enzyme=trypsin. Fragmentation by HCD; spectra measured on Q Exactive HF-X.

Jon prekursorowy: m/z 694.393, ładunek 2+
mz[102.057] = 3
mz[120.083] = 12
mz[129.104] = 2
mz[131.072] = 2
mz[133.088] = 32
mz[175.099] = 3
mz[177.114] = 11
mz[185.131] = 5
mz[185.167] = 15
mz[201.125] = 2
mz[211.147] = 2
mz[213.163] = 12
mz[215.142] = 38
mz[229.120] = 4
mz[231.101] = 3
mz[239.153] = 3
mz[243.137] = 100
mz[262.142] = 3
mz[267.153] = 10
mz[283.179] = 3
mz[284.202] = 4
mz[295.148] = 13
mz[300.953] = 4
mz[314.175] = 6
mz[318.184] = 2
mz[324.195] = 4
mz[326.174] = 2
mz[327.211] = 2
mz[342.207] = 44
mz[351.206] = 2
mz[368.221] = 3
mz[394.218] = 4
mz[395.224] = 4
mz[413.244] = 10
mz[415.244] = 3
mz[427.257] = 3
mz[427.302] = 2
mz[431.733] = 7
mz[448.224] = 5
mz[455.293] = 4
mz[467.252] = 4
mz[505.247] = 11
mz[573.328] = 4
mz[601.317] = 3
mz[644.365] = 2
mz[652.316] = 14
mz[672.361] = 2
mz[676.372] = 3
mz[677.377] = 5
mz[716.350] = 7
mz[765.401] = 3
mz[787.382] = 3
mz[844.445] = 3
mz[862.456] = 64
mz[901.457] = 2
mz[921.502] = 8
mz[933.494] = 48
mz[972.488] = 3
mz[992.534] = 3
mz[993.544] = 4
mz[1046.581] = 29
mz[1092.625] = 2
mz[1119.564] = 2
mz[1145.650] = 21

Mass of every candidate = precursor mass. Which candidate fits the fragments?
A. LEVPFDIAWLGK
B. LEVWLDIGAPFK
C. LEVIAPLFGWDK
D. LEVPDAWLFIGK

C - LEVIAPLFGWDK. Looking at matched b and y ions, we get 5 for A, 5 for B, 15 for C and 5 for D.

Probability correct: 0.99
Peaks accounted for: 262.142 y(2), 448.224 y(3), 505.247 y(4), 652.316 y(5), 765.401 y(6), 862.456 y(7), 431.733 y(7)++, 933.494 y(8), 467.252 y(8)++, 1046.581 y(9), 1145.650 y(10), 573.328 y(10)++, 243.137 b(2), 342.207 b(3), 455.293 b(4), 129.104 y(1)-H2O, 844.445 y(7)-H2O, 324.195 b(3)-H2O, 215.142 a(2), 185.131 int. IA, 185.167 int. VI-CO, 201.125 int. EV-CO, 211.147 int. PL, 213.163 int. VI, 229.120 int. EV, 284.202 int. VIA, 318.184 int. LFG, 413.244 int. EVIA, 601.317 int. PLFGW, 716.350 int. PLFGWD, 102.057 imm(E), 120.083 imm(F)